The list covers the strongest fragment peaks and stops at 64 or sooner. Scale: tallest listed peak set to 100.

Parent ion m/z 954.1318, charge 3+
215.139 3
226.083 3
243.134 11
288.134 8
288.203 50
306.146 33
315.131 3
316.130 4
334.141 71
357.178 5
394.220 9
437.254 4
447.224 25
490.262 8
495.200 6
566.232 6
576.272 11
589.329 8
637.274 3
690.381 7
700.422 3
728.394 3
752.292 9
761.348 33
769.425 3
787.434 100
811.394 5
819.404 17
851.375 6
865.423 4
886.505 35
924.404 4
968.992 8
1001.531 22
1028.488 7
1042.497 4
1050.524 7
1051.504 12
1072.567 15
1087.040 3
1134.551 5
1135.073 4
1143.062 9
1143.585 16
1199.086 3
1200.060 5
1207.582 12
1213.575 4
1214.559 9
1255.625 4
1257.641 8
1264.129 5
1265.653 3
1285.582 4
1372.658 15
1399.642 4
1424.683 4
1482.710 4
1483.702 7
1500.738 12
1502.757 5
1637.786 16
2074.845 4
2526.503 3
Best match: (+42.01)-SGFLENAYSLVHQDNAADVPTVSDLR
Estimated probability: 99%
Theoretical neutral mass: 2859.3675 Da; Precursor mass error: +2.1 ppm; Share of listed intensity explained: 81%; Bonds covered: 17 of 25; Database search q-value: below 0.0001; Protein match: Coatomer subunit beta (FUG_LOCUS55398, A0A2H3FZX8); Location: 2-27; Organism: Gibberella zeae; Residues the ladder does not order: S1-F3, N6-A7, S9-V11, N15-A16, S23-D24, L25-R26
Explained peaks: 215.139 [int LE-CO], 243.134 [int LE], 288.203 [y2+], 306.146 [a3+], 315.131 [int ENA], 316.130 [b3-H2O+], 334.141 [b3+], 357.178 [int LEN], 394.220 [y7++], 437.254 [int SLVH], 447.224 [b4+], 490.262 [y4+], 576.272 [b5+], 589.329 [y5+], 690.381 [y6+], 761.348 [b7+], 769.425 [y7-H2O+], 787.434 [y7+], 819.404 [y15++], 886.505 [y8+], 924.404 [b8+], 968.992 [y18++], 1001.531 [y9+], 1028.488 [b19-H2O++], 1050.524 [y19++], 1072.567 [y10+], 1134.551 [y21-NH3++], 1143.062 [y21++], 1199.086 [y22-NH3++], 1207.582 [y22++], 1255.625 [y23-NH3++], 1257.641 [y12+], 1264.129 [y23++], 1372.658 [y13+], 1482.710 [y14-H2O+], 1483.702 [y14-NH3+], 1500.738 [y14+], 1637.786 [y15+]

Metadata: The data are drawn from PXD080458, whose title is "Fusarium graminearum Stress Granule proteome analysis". The sample material stems from Fusarium graminearum. Sample conditions: extract: stress granule-enriched fraction. Proteins were subjected to digestion with trypsin. Instrument used: Q Exactive.